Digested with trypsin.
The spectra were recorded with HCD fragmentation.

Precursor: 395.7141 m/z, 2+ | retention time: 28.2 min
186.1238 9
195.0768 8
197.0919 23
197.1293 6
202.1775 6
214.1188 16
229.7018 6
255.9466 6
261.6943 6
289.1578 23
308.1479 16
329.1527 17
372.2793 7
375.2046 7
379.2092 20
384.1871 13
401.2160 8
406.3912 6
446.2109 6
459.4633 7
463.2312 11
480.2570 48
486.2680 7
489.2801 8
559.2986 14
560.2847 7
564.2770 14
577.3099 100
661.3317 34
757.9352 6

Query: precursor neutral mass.
That works out to 789.414 Da: (m/z − 1.00728) × 2.

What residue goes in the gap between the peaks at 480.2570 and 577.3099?
Gap 97.0529: proline (P), residue mass 97.0528.

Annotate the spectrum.
186.1238 -> a_2, 197.0919 -> b_2-17, 214.1188 -> b_2, 289.1578 -> y_5^2+, 379.2092 -> y_3, 463.2312 -> y_4-17, 480.2570 -> y_4, 559.2986 -> y_5-18, 560.2847 -> y_5-17, 577.3099 -> y_5

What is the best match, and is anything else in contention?
1. VNPTGFR [probable, 95%]

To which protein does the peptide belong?
Small ribosomal subunit protein uS3 (rpsC, Q8KAH8), residues 5 to 11.

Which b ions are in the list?
b2.

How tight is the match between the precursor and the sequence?
theoretical_mz=395.7139; error=+0.4 ppm.